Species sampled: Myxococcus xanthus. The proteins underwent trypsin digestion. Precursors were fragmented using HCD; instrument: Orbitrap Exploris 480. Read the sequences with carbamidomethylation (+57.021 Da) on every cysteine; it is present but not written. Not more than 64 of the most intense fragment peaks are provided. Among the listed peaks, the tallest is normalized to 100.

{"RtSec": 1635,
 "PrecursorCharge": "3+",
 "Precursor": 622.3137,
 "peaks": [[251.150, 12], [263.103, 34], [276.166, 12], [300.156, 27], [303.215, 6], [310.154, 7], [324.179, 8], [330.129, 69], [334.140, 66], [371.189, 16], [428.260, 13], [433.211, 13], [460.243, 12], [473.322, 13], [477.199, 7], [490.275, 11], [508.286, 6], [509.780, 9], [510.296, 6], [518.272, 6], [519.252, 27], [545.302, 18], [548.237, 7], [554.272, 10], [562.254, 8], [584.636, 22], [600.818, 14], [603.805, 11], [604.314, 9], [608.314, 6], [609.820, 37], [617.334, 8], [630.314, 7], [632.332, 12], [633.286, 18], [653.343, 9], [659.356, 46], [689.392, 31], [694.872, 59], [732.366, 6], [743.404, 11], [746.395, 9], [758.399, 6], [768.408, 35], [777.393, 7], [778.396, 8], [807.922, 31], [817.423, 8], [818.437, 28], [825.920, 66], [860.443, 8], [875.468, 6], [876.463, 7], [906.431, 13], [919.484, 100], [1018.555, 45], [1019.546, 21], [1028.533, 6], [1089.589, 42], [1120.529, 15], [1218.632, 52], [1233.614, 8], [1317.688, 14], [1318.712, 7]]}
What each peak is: y2 +KR = 303.215, y4 +GL = 473.322, y6 +SE = 689.392, y7 +E = 818.437, y8 +T = 919.484, y8++ = 460.243, y9 +V = 1018.555, y9++ = 509.780, y10 +A = 1089.589, y10++ = 545.302, y11 +E = 1218.632, y11++ = 609.820, y12 +V = 1317.688, y12++ = 659.356, y13++ +A = 694.872, y14++ +F = 768.408, y15++ +D = 825.920, b3 +DVD = 330.129, b4 +F = 477.199, b5 +A = 548.237, y11-H2O++ = 600.818, internal DF = 263.103, internal AVE = 300.156, internal DFA = 334.140, internal AVEA = 371.189, internal VDFA = 433.211
Proposed peptide: DVDFAVEAVTESEGLKR [secure]
Calculated mass: 1863.9214 Da
Share of listed intensity explained: 68%
Backbone bonds with an ion: 12 of 16
Species: Myxococcus xanthus
Precursor neutral mass: 1863.919 Da
Stretches of unproven order: D1-V2, S12-E13, G14-L15, K16-R17